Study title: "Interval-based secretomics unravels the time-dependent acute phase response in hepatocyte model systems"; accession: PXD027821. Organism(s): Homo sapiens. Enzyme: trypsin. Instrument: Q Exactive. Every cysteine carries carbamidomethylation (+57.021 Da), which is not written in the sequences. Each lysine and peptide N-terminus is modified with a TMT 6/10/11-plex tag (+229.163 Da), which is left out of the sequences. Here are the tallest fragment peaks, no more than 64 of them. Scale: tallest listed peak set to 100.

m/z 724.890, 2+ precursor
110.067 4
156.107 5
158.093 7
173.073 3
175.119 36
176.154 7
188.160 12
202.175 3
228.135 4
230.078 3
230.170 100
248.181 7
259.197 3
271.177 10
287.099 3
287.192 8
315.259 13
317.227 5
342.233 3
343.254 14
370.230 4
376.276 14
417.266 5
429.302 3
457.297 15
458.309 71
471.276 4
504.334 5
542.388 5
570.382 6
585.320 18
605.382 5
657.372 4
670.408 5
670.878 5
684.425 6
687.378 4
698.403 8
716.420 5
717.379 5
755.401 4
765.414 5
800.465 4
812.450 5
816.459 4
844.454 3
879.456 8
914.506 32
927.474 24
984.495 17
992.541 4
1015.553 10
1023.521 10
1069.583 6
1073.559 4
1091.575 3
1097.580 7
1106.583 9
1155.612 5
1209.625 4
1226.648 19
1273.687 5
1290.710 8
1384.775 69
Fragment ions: y1 at 175.12 | y4 at 458.31 | y6 at 687.38 | y7 at 800.47 | y8 at 914.51 | y9 at 1015.55 | b1 at 287.19 | y1-NH3 at 158.09 | y2-NH3 at 271.18 | b2-CH4SO at 370.23 | b3-CH4SO at 471.28 | b4-CH4SO at 585.32 | b5-CH4SO at 698.40 | b6-CH4SO at 812.45 | b7-CH4SO at 927.47 | b8-CH4SO at 984.50 | b9-CH4SO at 1097.58 | a1 at 259.20 | NDG internal at 287.10 | tag ion at 230.17
Possible peptides:
1) GM[+15.9949]TNINDGLLR (secure, 99%)
Modifications: oxidation on M2
Calculated monoisotopic mass: 1447.7656 Da
Backbone bonds with an ion: 7 of 10
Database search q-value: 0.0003
From protein: Inter-alpha-trypsin inhibitor heavy chain H3 (ITIH3, Q06033)
Position in protein: 358-368
Observed mass: 1447.765 Da